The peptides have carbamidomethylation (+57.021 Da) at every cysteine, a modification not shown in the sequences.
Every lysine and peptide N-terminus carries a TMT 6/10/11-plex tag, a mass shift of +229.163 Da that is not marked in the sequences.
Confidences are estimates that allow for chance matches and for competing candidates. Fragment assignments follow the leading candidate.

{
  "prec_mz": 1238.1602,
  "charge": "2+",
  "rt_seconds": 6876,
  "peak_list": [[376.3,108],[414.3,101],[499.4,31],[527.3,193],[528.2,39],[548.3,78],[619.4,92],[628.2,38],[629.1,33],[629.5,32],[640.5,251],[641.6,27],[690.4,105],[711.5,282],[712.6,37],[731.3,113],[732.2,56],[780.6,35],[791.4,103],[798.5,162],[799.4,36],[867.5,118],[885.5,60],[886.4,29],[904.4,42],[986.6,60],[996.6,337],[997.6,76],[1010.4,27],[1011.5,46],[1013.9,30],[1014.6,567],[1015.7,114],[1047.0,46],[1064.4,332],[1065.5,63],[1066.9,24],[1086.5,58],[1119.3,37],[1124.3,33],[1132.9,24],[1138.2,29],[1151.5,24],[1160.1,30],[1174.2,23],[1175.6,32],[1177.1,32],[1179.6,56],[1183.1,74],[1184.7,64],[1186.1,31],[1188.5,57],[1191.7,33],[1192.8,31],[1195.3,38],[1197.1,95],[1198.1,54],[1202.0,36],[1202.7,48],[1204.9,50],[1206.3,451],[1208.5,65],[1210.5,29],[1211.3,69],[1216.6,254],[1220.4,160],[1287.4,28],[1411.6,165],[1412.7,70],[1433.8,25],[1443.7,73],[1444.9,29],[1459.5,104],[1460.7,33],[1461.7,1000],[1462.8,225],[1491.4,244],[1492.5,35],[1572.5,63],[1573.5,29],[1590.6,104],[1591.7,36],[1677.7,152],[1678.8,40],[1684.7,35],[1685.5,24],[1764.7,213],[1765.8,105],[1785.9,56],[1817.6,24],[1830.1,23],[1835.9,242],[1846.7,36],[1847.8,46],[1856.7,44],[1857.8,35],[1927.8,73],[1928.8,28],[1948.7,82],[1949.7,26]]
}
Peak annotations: y1 +K (376.3), y3 +GD (548.3), y4 +A (619.4), y5 +A (690.4), y6 +T (791.4), y7 +L (904.4), y8 +C (1064.4), y9 +D (1179.6), y12 +PQG (1461.7), y12++ (731.3), y13 +E (1590.6), y14 +S (1677.7), y15 +S (1764.7), y16 +A (1835.9), y17 +L (1948.7), b2 +LA (414.3), b3 +L (527.3), b4 +L (640.5), b5 +A (711.5), b6 +S (798.5), b7 +S (885.5), b8 +E (1014.6), b12 (1411.6), b14 +CL (1684.7), b15 +T (1785.9), y12-H2O (1443.7), b6-H2O (780.6), b7-H2O (867.5), b8-H2O (996.6), a3 (499.4), a8 (986.6), b3 13C (528.2), b4 13C (641.6), b5 13C (712.6), b6 13C (799.4), b7 13C (886.4), b8-H2O 13C (997.6), b8 13C (1015.7), y8 13C (1065.5), b12 13C (1412.7), y12 13C (1462.8), y13 13C (1591.7), y14 13C (1678.8), b14 13C (1685.5), y15 13C (1765.8), y17 13C (1949.7)
Best candidate: LALLASSEPQGDCLTAAGDK
Conf.: confident
Chemical formula: C100[13C]8H181N25[15N]2O36S
Theoretical neutral mass: 2474.3092 Da
Precursor mass error: -1.4 ppm
Explained intensity: 66%
Cleavages seen: 15 of 19
From protein: Voltage-gated potassium channel KCNC2 (Kcnc2, Q14B80)
Location: 34-53
Neutral mass: 2474.306 Da

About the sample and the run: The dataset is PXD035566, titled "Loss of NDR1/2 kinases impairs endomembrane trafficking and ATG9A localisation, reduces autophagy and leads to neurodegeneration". Species of origin: Mus musculus. Experimental condition: strain: C57BL/6J background; material: hippocampus; time: postnatal day 20; extract: total proteome (phospho-enrichment flow-through), high-pH reversed-phase fraction; tmt mix: 5 control and 5 Ndr1/2 double knockout hippocampi; fraction: high-pH fraction 4. The digest was prepared with trypsin. Instrument: Orbitrap Eclipse, CID. The fragment scans are low resolution (about ±0.5 m/z).